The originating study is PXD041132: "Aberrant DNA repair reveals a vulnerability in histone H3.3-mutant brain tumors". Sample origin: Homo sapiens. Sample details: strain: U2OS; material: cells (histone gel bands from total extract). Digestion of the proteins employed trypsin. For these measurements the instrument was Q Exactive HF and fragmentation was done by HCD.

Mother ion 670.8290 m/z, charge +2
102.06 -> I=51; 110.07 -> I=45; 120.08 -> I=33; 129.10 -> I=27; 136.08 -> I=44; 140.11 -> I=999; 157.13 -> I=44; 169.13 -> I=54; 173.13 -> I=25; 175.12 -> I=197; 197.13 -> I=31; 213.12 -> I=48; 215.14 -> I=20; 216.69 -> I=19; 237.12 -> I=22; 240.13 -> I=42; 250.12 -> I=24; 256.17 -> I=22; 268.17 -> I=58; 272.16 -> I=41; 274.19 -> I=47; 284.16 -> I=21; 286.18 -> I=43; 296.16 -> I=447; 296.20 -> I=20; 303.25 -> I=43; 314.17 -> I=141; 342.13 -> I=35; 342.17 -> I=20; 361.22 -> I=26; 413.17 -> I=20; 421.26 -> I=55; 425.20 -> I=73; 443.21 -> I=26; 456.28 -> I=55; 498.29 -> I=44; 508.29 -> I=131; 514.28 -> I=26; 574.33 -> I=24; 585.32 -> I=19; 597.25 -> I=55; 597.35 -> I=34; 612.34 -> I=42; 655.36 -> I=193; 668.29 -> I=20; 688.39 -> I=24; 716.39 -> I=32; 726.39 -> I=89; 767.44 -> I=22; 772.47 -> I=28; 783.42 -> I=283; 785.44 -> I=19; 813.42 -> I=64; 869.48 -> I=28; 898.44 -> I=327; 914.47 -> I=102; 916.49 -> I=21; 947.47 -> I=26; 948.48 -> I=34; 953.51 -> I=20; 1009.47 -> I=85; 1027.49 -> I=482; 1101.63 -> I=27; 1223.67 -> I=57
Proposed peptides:
- EK[+56.0262]EDGAFSFVR | 90%
Modified residues: propionylation on K2; Molecular formula: C60H89N15O20; Calculated monoisotopic mass: 1339.6408 Da; Mass error: +2.0 ppm; Matched intensity: 53%; Bonds covered: 9 of 10; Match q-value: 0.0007; Protein match: Sorting nexin-17 (SNX17, Q15036); Measured neutral mass: 1339.643 Da
Ion assignments:
mz,ion
1027.49,y9
296.16,b2-H2O
898.44,y8
783.42,y7
175.12,y1
655.36,y5
314.17,b2
508.29,y4
726.39,y6
1009.47,y9-H2O
425.20,b3-H2O
597.25,b5-H2O
421.26,y3
102.06,a1
274.19,y2
286.18,a2
120.08,imm F
443.21,b3
668.29,b6-H2O